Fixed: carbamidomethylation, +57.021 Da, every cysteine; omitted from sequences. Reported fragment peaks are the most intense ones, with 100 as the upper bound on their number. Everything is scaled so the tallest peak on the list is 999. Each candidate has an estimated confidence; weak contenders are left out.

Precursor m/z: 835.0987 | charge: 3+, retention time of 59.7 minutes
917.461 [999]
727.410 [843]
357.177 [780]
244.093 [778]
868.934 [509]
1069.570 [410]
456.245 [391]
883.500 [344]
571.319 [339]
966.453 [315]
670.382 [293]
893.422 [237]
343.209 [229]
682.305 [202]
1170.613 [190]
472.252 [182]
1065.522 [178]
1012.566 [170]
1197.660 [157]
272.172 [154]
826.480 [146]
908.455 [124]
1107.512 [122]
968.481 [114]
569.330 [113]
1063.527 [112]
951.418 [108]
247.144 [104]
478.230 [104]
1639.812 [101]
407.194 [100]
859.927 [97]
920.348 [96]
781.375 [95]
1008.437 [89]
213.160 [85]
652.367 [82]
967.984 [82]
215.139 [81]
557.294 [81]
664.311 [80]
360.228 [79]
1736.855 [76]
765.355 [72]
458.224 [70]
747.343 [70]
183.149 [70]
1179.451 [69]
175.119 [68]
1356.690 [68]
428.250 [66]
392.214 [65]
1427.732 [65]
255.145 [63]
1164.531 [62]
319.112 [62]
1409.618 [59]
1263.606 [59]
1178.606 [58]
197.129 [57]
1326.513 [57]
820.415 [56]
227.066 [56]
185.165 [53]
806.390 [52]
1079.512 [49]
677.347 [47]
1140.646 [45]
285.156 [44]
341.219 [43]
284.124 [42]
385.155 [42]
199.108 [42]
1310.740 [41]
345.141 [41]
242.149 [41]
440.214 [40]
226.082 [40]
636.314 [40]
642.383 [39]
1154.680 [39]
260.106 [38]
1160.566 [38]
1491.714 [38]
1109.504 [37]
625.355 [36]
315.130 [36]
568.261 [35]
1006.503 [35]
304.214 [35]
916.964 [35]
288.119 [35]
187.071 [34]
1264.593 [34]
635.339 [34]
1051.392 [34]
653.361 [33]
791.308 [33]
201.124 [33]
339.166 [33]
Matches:
- DQLVLTPPPN(deam)AWTGEGVGVVEAPR (95%)
Matched intensity: 69%; Bond coverage: 19 of 23; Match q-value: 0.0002; Residues whose order the peaks leave open: D1-Q2, P9-N10, G14-E15, G18-V19
Matched peaks: 175.119 = y1, 272.172 = y2, 343.209 = y3, 472.252 = y4, 571.319 = y5, 727.410 = y7, 826.480 = y8, 883.500 = y9, 1069.570 = y11, 1170.613 = y12, 1356.690 = y13, 1427.732 = y14, 1639.812 = y16, 820.415 = y16^2, 1736.855 = y17, 868.934 = y17^2, 917.461 = y18^2, 967.984 = y19^2, 244.093 = b2, 357.177 = b3, 456.245 = b4, 569.330 = b5, 670.382 = b6, 255.145 = y2-17, 859.927 = y17-18^2, 908.455 = y18-18^2, 226.082 = b2-18, 227.066 = b2-17, 339.166 = b3-18, 652.367 = b6-18, 428.250 = a4, 642.383 = a6, 185.165 = internal-LV-28, 187.071 = internal-N(deam)A, 197.129 = internal-LT-18, 199.108 = internal-TP, 213.160 = internal-LV, 215.139 = internal-LT, 242.149 = internal-QL, 284.124 = internal-PN(deam)A, 288.119 = internal-TGE, 341.219 = internal-QLV, 345.141 = internal-TGEG, 407.194 = internal-PPPN(deam), 478.230 = internal-PPPN(deam)A, 664.311 = internal-PPPN(deam)AW, 968.481 = y19^2 iso1

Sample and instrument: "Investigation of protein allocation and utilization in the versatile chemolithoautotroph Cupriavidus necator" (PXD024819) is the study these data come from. The sample is from Cupriavidus necator H16. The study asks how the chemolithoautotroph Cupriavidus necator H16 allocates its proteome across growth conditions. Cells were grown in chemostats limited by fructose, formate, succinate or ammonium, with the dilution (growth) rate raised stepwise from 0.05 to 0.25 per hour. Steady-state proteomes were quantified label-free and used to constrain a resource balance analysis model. Recorded for this sample: strain: H16 (DSM 428); genome: GCA_000009285.2; material: whole cells; setting: chemostat steady state; medium: minimal medium, ammonium limitation (fructose carbon source); dilution rate: 0.25 per hour. Proteins were digested with trypsin. Setup: Q Exactive HF, HCD.